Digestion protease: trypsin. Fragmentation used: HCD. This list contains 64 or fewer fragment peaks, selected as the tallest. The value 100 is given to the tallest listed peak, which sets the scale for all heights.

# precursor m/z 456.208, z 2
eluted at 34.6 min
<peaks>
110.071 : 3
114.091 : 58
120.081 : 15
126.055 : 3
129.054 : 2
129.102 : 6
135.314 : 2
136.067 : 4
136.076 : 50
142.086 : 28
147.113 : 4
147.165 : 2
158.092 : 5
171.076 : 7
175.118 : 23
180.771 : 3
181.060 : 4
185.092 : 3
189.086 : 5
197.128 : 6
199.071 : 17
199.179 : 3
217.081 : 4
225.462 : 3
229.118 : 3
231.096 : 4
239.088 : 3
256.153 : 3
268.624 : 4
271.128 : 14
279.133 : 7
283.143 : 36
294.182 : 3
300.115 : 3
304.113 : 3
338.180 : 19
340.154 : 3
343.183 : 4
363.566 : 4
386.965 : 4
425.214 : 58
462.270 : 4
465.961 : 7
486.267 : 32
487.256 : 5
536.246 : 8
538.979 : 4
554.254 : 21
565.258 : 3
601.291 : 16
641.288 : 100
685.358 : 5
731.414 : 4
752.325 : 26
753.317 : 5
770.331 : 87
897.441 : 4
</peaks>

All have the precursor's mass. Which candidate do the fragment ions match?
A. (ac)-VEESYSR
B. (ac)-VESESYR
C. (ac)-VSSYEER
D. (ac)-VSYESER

B
b and y ion matches: 6 for A, 8 for B, 4 for C and 4 for D.

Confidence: confident, 99%
Ions assigned:
m/z 641.288: y5
m/z 770.331: y6
m/z 114.091: a1
m/z 425.214: y3
m/z 136.076: imm. Y
m/z 142.086: b1
m/z 752.325: y6-H2O
m/z 175.118: y1
m/z 554.254: y4
m/z 338.180: y2
m/z 199.071: internal ES-H2O
m/z 271.128: b2
m/z 536.246: y4-H2O
m/z 189.086: internal ES-CO
m/z 158.092: y1-NH3
m/z 268.624: y4-H2O^2+
m/z 217.081: internal ES
m/z 304.113: internal SES